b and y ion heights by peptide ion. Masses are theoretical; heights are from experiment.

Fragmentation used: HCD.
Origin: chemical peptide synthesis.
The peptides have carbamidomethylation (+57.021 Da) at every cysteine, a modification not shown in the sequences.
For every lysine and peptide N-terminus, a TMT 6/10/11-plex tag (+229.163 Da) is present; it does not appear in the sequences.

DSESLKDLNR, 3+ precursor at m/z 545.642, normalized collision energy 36
617.340:100% "b7++"
402.246:46% "y3"
730.904:32% "b9++"
645.864:23% "y9++"
175.119:22% "y1"
559.827:14% "b6++"
537.827:12% "y7++"
673.882:12% "b8++"
561.272:10% "b3"
345.197:9% "b1"
648.304:7% "b4"
432.229:3% "b2"
517.273:3% "y4"
602.348:3% "y8++"
289.162:2% "y2"
494.311:2% "y6++"
761.388:2% "b5"
437.769:1% "y5++"

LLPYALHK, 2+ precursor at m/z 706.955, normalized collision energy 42
343.254:100% "b1"
376.276:49% "y1"
456.338:48% "b2"
513.335:47% "y2"
957.572:21% "y6"
626.419:14% "y3"
787.492:13% "b5"
697.456:10% "y4"
716.454:10% "b4"
900.576:5% "b6"
860.519:4% "y5"
1070.656:4% "y7"
479.290:3% "y6++"
553.391:3% "b3"
1037.635:2% "b7"
349.232:1% "y4++"
430.763:1% "y5++"

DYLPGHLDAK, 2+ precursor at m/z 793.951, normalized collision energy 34
966.557:100% "y7"
621.345:92% "b3"
447.313:69% "y2"
508.260:59% "b2"
345.197:34% "b1"
376.276:33% "y1"
1140.589:24% "b8"
562.340:23% "y3"
675.424:21% "y4"
483.782:16% "y7++"
812.483:11% "y5"
869.504:9% "y6"
912.478:9% "b6"
1242.704:9% "y9"
406.745:7% "y5++"
775.419:7% "b5"
718.397:6% "b4"
1025.562:5% "b7"
1079.641:5% "y8"
1211.626:5% "b9"
540.324:4% "y8++"
570.798:4% "b8++"

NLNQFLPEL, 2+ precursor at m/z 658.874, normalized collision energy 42
699.399:100% "b4"
571.340:56% "b3"
344.213:42% "b1"
358.197:38% "y3"
846.467:35% "b5"
457.297:33% "b2"
261.145:5% "y2"
132.102:4% "y1"
959.551:4% "b6"

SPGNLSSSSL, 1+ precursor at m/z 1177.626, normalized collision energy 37
317.202:100% "b1"
585.319:68% "b4"
698.403:25% "b5"
785.435:20% "b6"
471.276:14% "b3"
861.431:12% "y9"
872.468:9% "b7"
959.500:6% "b8"
219.134:3% "y2"
414.255:2% "b2"
1046.532:2% "b9"
306.166:1% "y3"
480.230:1% "y5"
593.314:1% "y6"

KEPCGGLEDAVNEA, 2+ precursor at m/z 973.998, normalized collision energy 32
722.879:100% "b9++"
758.398:71% "b10++"
807.932:29% "b11++"
864.953:22% "b12++"
665.365:13% "b8++"
929.474:13% "b13++"
716.471:12% "b2"
600.844:8% "b7++"
587.428:5% "b1"
333.140:3% "y3"
1444.751:3% "b9"
1515.788:3% "b10"
1200.681:2% "b7"
1329.724:2% "b8"
1030.576:1% "b5"
1087.597:1% "b6"
1231.526:1% "y12"
1614.856:1% "b11"

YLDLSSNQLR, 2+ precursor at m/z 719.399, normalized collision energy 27
621.345:100% "b3"
817.453:99% "y7"
1045.564:35% "y9"
393.234:32% "b1"
175.119:31% "y1"
932.480:27% "y8"
704.369:20% "y6"
1150.594:19% "b8"
506.318:18% "b2"
734.429:18% "b4"
1263.678:18% "b9"
821.461:17% "b5"
1022.536:10% "b7"
908.493:9% "b6"
288.203:4% "y2"
617.337:4% "y5"
416.262:3% "y3"